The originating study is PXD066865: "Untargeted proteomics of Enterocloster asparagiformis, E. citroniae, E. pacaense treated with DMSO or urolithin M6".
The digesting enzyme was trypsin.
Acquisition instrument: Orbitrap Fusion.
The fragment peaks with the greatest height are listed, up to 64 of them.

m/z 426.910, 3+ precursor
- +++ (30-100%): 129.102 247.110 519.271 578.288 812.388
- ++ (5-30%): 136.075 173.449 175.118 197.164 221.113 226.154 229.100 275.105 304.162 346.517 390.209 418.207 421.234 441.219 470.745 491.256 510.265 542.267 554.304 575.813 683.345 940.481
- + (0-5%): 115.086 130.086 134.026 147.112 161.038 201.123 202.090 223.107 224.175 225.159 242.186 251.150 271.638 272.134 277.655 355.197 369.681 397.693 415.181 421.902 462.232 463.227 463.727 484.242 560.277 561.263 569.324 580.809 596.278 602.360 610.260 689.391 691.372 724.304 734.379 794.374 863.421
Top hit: KLPKEEIHER
Confidence in the match: 0.99
PTMs: none
Elemental formula: C56H95N17O17
Bond coverage: 9 of 9
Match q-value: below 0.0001
Precursor neutral mass: 1277.708 Da
Order taken from the database: none
Labelled peaks: 175.118 y1 | 221.113 y3²⁺ | 224.175 b2-H2O | 225.159 b2-NH3 | 242.186 b2 | 277.655 y4²⁺ | 304.162 y2 | 346.517 y8³⁺ | 355.197 int(PKE) | 397.693 y6-H2O²⁺ | 421.234 parent-NH3³⁺ | 441.219 y3 | 462.232 y7-NH3²⁺ | 470.745 y7²⁺ | 484.242 int(PKEE) | 510.265 y8-H2O²⁺ | 519.271 y8²⁺ | 554.304 y4 | 575.813 y9²⁺ | 683.345 y5 | 734.379 int(PKEEIH) | 794.374 y6-H2O | 812.388 y6 | 940.481 y7